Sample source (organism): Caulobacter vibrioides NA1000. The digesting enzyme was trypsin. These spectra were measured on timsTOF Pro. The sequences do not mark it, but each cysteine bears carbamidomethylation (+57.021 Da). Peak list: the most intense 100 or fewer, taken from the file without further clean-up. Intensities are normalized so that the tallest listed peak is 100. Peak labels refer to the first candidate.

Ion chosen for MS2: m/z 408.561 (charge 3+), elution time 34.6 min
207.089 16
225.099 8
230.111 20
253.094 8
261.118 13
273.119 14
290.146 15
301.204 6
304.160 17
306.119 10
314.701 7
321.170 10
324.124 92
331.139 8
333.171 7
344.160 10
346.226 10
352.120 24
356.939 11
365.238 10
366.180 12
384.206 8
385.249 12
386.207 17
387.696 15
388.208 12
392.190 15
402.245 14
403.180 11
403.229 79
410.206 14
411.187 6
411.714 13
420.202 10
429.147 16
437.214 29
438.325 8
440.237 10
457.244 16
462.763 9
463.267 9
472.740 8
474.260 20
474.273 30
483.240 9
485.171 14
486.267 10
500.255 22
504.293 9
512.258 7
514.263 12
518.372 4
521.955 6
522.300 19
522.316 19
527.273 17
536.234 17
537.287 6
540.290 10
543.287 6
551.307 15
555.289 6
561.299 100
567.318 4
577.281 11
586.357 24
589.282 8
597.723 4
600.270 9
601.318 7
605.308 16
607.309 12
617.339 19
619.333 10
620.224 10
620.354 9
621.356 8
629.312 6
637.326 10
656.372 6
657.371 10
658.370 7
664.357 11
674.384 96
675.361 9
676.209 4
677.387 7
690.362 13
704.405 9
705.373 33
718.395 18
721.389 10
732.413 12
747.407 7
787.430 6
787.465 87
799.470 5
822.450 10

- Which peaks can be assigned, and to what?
  273.12 is y2-NH3, 290.15 is y2, 366.18 is internal DHI, 386.21 is y3-NH3, 403.23 is y3, 437.21 is b4, 457.24 is y4-NH3, 462.76 is y8²⁺, 463.27 is y8²⁺ 13C, 474.27 is y4, 543.29 is y5-H2O, 561.30 is y5, 656.37 is y6-H2O, 674.38 is y6, 732.41 is b7-H2O, 787.47 is y7

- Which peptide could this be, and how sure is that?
  LADHILSALDR
How sure: 99%

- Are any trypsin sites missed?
  Missed cleavages: none.

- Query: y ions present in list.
  y2, y3, y4, y5, y6, y7 and y8.

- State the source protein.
  Transcriptional regulator CztR (cztR, A0A0H3CDL3), residues 275 to 285.